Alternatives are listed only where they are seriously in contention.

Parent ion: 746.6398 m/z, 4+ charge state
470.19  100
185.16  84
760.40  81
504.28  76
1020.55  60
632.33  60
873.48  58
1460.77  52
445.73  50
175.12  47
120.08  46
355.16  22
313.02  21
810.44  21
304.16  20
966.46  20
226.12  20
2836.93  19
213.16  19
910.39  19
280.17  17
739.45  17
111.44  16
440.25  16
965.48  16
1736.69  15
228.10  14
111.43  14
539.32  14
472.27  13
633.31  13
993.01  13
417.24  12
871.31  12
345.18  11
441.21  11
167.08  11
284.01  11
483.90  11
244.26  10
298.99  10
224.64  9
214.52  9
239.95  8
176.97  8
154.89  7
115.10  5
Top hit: LVSSAVSPSIIPQEDPSQQFLQQSLER (high, 90%)
Mods: none | Formula: C130H211N35O45 | Precursor error: +0.1 ppm | Intensity explained: 69% | Species: Homo sapiens | Measured neutral mass: 2982.530 Da | Residues the ladder does not order: L1-V2, S3-I11, P12-D15, P16-Q19
Fragment assignments:
ion	m/z
y1	175.12
y2	304.16
y3	417.24
y4	504.28
y5	632.33
y6	760.40
y7	873.48
y8	1020.55
y12	1460.77
y16++	965.48
b2	213.16
b5-H2O	440.25
b6-H2O	539.32
b9-H2O	810.44
a2	185.16
int PQ	226.12
int VSSA	345.18
int PQE	355.16
int PSQQ	441.21
int PQED	470.19
F immonium	120.08

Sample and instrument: Species: Homo sapiens. Proteins were subjected to digestion with trypsin. Peptides were fragmented with HCD.